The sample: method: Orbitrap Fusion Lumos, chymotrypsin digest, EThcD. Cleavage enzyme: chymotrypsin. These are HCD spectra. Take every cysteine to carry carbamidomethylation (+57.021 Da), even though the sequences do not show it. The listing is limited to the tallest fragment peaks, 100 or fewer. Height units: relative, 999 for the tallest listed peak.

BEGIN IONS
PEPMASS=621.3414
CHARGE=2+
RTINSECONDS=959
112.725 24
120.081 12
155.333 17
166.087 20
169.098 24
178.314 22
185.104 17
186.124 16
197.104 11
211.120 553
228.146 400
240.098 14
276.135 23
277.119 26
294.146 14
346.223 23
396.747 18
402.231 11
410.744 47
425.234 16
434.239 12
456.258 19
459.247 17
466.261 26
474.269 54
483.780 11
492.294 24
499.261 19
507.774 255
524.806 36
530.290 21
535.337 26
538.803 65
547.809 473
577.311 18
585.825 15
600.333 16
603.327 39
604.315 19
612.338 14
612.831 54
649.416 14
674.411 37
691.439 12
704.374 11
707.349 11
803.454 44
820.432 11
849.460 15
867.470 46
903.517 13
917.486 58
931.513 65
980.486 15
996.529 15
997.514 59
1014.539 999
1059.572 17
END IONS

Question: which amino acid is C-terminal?
Phenylalanine (F)

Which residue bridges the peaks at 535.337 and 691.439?
Peak-to-peak difference 156.102; matches arginine (R), residue mass 156.101.

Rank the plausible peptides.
{"ARPPLREQQF": "99%"}

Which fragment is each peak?
1014.539 y8, 211.120 b2-NH3, 228.146 b2, 507.774 y8++, 931.513 b8-NH3, 538.803 b9++, 997.514 y8-NH3, 917.486 y7, 612.831 parent-NH3++, 410.744 b7++, 803.454 b7-NH3, 674.411 b6-NH3, 277.119 y2-NH3, 535.337 b5, 466.261 b8-NH3++, 346.223 b6++, 276.135 y2-H2O, 530.290 b9-NH3++, 166.087 y1, 499.261 y8-NH3++, 577.311 y9-NH3++, 1059.572 b9-NH3, 459.247 y7++, 585.825 y9++, 996.529 y8-H2O, 612.338 parent-H2O++, 294.146 y2, 120.081 immonium F, 691.439 b6, 707.349 y5, 402.231 b7-NH3++, 820.432 y6

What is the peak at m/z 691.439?
m/z 691.439 is labelled b6, which refers to the first 6 residues (ARPPLR), charge 1+.

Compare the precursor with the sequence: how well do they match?
Theory gives m/z 621.3411; the error is then +0.5 ppm.